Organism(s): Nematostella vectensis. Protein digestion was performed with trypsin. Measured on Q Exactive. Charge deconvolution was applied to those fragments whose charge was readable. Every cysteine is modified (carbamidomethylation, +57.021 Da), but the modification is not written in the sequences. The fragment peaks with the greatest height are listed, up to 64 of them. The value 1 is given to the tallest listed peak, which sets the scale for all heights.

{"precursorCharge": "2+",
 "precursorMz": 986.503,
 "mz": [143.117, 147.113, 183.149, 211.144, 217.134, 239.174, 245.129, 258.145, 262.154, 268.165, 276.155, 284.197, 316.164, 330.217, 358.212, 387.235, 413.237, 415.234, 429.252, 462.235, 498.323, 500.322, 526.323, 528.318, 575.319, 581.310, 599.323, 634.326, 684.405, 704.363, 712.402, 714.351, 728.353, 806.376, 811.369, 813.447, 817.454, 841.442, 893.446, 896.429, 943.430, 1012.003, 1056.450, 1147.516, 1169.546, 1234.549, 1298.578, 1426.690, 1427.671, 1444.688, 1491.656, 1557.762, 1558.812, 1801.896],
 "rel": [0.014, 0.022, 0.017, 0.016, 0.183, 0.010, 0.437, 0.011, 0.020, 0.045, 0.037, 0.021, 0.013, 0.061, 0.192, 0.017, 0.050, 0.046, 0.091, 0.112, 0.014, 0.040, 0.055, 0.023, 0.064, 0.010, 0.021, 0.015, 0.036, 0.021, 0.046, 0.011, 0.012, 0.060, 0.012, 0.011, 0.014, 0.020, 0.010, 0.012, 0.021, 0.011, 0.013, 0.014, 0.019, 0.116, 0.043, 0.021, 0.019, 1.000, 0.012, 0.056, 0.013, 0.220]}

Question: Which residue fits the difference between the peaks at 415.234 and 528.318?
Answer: That is a gap of 113.084, so it matches leucine or isoleucine (L/I) (residue mass 113.084).

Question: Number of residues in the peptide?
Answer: Residue count: 18.

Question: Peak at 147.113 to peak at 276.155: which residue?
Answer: The gap is 129.042, which matches glutamate (E), residue mass 129.043.

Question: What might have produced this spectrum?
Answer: AVPFIPISGFHGDNMLEK, probability 0.99

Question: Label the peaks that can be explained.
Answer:
y1 147.11
y2 276.16
y5 634.33
y7 806.38
y8 943.43
y10 1147.52
y11 1234.55
y13 1444.69
y14 1557.76
y16 1801.90
b3 268.17
b4 415.23
b5 528.32
y2-H2O 258.15
y13-H2O 1426.69
y13-NH3 1427.67
a2 143.12
a5 500.32
internal IP-CO 183.15
internal IP 211.14
internal PF-CO 217.13
internal PF 245.13
internal PFI 358.21

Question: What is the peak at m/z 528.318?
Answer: The signal at m/z 528.318 corresponds to b5, namely the first 5 residues (AVPFI), charge 1+.

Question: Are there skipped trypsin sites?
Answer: The peptide contains none.

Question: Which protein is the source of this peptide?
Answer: Elongation factor 1-alpha (NEMVEDRAFT_v1g247215, A7SSW8), residues 187 to 204; number of other genes with the same peptide: 1.